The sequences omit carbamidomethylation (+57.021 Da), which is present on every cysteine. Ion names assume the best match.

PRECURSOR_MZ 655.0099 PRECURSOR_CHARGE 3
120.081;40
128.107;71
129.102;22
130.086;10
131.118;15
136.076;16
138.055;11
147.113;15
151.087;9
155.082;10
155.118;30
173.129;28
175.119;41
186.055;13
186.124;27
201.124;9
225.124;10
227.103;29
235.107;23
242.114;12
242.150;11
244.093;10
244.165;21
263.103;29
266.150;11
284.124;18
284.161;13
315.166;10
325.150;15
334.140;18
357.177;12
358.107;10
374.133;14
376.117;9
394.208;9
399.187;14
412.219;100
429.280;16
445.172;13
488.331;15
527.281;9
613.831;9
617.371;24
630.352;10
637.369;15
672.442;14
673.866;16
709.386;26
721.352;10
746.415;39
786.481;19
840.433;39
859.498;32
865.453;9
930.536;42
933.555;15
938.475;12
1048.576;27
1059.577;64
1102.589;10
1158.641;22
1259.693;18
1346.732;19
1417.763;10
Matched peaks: Imm-F 120.08, a(1) 128.11, int TV-CO 173.13, y(1) 175.12, int GK 186.12, int TV 201.12, int DF-CO 235.11, int QD 244.09, int DF 263.10, b(2)-H2O 266.15, b(2) 284.16, int EGK 315.17, int DFA 334.14, b(3) 399.19, y(4) 488.33, y(5) 617.37, y(11)++ 630.35, y(12)++ 673.87, y(13)++ 709.39, y(6) 746.42, y(15)++ 840.43, y(7) 859.50, y(8) 930.54, y(9) 1059.58, y(10) 1158.64, y(11) 1259.69, y(12) 1346.73, y(13) 1417.76
Interpretation: [Acetyl]-LQDFASTVEALEEGKKR (confidence 99%)
Calculated monoisotopic mass: 1962.0058 Da; Precursor error: +1.0 ppm; Intensity explained: 55%; Cleavages seen: 13 of 16; Protein: Myosin-11 (MYH11, P35749); Precursor neutral mass: 1962.008 Da; Order taken from the database: L1-Q2, G14-K16

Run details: Organism of origin: Homo sapiens. Sample details: clinical group: histologically normal; time: adult; material: urinary bladder; extract: SDS-PAGE gel protein fractionation; method: gel fractionation, LTQ Orbitrap Elite; fraction: 11. Protease used: trypsin. Frag. method: HCD.